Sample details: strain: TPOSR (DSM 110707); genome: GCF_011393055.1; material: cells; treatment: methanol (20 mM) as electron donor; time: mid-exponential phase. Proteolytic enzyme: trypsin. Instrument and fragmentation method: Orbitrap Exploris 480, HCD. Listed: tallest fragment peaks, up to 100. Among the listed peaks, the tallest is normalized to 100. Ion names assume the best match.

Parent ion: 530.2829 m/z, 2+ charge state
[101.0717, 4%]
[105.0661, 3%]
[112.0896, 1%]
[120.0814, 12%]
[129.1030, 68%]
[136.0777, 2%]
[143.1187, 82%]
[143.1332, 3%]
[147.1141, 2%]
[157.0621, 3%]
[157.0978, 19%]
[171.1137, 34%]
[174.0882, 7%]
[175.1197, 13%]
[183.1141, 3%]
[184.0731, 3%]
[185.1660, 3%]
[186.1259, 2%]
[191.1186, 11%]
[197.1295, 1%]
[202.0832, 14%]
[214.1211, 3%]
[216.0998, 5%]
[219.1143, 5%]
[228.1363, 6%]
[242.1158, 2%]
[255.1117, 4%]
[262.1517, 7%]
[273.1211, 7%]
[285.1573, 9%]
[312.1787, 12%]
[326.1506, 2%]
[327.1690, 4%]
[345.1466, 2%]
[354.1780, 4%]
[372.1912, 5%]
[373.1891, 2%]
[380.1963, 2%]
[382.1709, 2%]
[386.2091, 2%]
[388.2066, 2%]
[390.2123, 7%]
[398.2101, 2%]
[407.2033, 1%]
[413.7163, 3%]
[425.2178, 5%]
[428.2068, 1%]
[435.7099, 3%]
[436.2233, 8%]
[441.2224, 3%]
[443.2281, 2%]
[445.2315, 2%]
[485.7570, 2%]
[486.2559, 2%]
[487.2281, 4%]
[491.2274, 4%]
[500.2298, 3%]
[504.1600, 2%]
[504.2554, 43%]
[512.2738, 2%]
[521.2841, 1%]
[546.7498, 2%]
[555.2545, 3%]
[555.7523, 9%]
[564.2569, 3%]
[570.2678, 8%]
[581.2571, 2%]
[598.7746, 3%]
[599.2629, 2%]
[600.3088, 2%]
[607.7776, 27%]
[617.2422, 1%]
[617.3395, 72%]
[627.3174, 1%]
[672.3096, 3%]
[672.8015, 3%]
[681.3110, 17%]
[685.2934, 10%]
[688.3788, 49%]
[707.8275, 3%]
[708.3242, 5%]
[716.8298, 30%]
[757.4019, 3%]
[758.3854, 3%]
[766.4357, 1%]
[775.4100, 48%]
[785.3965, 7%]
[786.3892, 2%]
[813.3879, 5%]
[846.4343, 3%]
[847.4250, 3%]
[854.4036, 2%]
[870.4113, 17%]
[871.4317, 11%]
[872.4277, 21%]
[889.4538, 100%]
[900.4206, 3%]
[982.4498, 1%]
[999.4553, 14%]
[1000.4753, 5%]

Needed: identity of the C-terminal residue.
Arginine, symbol R.

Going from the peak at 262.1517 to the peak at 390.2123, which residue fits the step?
The match is glutamine (Q): gap 128.0606, residue mass 128.0586.

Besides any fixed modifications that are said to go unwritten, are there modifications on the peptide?
No.

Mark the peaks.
{"175.1197": "y1 +R", "262.1517": "y2 +S", "390.2123": "y3 +Q", "504.2554": "y4 +N", "617.3395": "y5 +L", "688.3788": "y6 +A", "775.4100": "y7 +S", "388.2066": "y7++", "889.4538": "y8 +N", "445.2315": "y8++", "171.1137": "b2 +AV", "285.1573": "b3 +N", "372.1912": "b4 +S", "443.2281": "b5 +A", "373.1891": "y3-NH3", "487.2281": "y4-NH3", "600.3088": "y5-NH3", "757.4019": "y7-H2O", "758.3854": "y7-NH3", "872.4277": "y8-NH3", "436.2233": "y8-H2O++", "485.7570": "y9-H2O++", "486.2559": "y9-NH3++", "354.1780": "b4-H2O", "425.2178": "b5-H2O", "143.1187": "a2", "174.0882": "internal-NS-CO", "184.0731": "internal-NS-H2O", "186.1259": "internal-VN-CO", "202.0832": "internal-NS", "214.1211": "internal-VN", "216.0998": "internal-QS", "228.1363": "internal-LN", "255.1117": "internal-NSA-H2O", "273.1211": "internal-NSA", "101.0717": "immonium Q"}

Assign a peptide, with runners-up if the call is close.
AVNSALNQSR
Estimated confidence: 99%

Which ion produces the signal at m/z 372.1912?
m/z 372.1912 is identified as b4, representing the first 4 residues (AVNS), charge 1+.

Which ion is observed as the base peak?
Peak at m/z 889.4538, assigned y8: the last 8 residues (NSALNQSR), charge 1+.